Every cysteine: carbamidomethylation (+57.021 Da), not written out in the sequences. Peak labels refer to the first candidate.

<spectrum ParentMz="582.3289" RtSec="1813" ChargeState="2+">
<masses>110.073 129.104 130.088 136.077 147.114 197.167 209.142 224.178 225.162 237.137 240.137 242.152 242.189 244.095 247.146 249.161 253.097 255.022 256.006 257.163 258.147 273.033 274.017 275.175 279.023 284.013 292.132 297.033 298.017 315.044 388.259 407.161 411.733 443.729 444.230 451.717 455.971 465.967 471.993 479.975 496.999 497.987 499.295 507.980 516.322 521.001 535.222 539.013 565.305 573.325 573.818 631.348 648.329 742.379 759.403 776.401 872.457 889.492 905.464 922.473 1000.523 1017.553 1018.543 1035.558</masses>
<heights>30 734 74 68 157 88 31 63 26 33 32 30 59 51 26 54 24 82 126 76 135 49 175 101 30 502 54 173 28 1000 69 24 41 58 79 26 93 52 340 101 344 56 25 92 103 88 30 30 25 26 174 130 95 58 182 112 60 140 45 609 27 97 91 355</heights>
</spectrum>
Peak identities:
- 147.11: y1 +K
- 275.18: y2 +Q
- 388.26: y3 +L
- 516.32: y4 +Q
- 631.35: y5 +D
- 759.40: y6 +Q
- 922.47: y7 +Y
- 1035.56: y8 +L
- 242.19: b2 +KL
- 776.40: b6
- 889.49: b7 +L
- 1017.55: b8 +Q
- 129.10: y1-H2O
- 130.09: y1-NH3
- 257.16: y2-H2O
- 258.15: y2-NH3
- 499.30: y4-NH3
- 742.38: y6-NH3
- 1018.54: y8-NH3
- 224.18: b2-H2O
- 225.16: b2-NH3
- 872.46: b7-NH3
- 1000.52: b8-NH3
- 573.33: prec-H2O 2+
- 573.82: prec-NH3 2+
- 407.16: int. YQD
- 535.22: int. YQDQ
- 136.08: imm. Y
Match: KLYQDQLQK (99%)
PTMs: none
Molecular formula: C52H86N14O16
Mass error: +7.4 ppm
Intensity explained: 48%
Cleavages seen: 8 of 8
Protein: Torsin-1B (TOR1B, O14657)
Organism: Homo sapiens
Order taken from the database: none

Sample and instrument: Source species: Homo sapiens. Ions fragmented via HCD.